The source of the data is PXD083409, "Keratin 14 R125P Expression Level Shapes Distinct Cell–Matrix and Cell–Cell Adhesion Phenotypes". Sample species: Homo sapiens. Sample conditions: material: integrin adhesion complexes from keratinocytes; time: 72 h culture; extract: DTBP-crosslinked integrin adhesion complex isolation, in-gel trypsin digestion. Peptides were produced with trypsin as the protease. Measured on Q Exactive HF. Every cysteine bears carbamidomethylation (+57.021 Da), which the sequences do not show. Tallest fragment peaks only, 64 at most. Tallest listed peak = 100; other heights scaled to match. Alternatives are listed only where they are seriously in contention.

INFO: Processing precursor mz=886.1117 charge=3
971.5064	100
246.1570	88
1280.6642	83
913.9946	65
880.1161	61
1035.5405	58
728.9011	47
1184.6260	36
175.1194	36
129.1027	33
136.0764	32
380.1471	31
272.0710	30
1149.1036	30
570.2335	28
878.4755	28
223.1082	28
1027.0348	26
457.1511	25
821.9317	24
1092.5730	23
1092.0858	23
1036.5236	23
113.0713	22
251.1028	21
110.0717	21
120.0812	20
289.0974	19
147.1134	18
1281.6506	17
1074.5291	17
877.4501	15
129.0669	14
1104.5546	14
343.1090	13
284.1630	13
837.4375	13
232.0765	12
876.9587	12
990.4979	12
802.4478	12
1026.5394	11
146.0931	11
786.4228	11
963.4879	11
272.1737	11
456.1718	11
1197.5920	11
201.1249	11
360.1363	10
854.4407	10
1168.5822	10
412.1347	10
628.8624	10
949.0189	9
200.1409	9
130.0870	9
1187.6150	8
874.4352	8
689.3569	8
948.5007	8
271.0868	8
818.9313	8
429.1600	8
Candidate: QCANLQN[+0.9840]AIADAEQRGELALKDAR
Match probability: 0.98
Close rivals: none close
Mods: deamidation on N7 | Chemical formula: C108H182N36O40S | Monoisotopic mass: 2655.3035 Da | Precursor mass error: +3.7 ppm | Matched intensity: 56% | Cleavages seen: 13 of 23 | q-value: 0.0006 | Protein match: Keratin, type II cytoskeletal 5 (KRT5, P13647) | Protein positions: 406-429 | Precursor neutral mass: 2655.313 Da | Order not shown by the fragments: Q1-C2, A12-E13, Q14-D22
Ion assignments:
| m/z | ion |
|---|---|
| 175.1194 | y1 +R |
| 246.1570 | y2 +A |
| 628.8624 | y11^2 |
| 728.9011 | y13^2 +AE |
| 786.4228 | y14^2 +D |
| 821.9317 | y15^2 +A |
| 878.4755 | y16^2 +I |
| 913.9946 | y17^2 +A |
| 971.5064 | y18^2 +N[+0.9840] |
| 1035.5405 | y19^2 +Q |
| 1092.0858 | y20^2 +L |
| 1149.1036 | y21^2 +N |
| 1184.6260 | y22^2 +A |
| 289.0974 | b2 +QC |
| 360.1363 | b3 +A |
| 1026.5394 | y19-18^2 |
| 1027.0348 | y19-17^2 |
| 271.0868 | b2-18 |
| 272.0710 | b2-17 |
| 343.1090 | b3-17 |
| 456.1718 | b4-18 |
| 457.1511 | b4-17 |
| 570.2335 | b5-17 |
| 1197.5920 | b22-17^2 |
| 880.1161 | prec-18^3 |
| 232.0765 | internal-CA |